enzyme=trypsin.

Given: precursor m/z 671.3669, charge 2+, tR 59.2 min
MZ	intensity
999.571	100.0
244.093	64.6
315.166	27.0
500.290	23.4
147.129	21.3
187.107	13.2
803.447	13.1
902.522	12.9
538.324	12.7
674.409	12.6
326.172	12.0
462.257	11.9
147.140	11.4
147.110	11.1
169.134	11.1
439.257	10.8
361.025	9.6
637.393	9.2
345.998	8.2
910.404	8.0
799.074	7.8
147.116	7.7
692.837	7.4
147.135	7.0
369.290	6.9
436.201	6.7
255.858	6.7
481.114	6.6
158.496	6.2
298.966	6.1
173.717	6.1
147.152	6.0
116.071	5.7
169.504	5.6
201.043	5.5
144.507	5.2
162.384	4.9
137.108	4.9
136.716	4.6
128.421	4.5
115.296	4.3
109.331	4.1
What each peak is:
y1	147.110
y4	462.257
y6	674.409
y7	803.447
y8	902.522
y9	999.571
y9^2	500.290
b3	244.093
internal PVE	326.172
internal PVEI	439.257
internal PVEIV	538.324
internal PVEIVV	637.393
First choice: AGDVPVEIVVESK
Confidence: 0.99
Other candidates: none found
Modified residues: none; Calculated mass: 1340.7187 Da; Precursor error: +0.4 ppm; Intensity explained: 55%; Measured neutral mass: 1340.719 Da; Order not fixed by the main ion series: A1-D3, I8-V9, V10-S12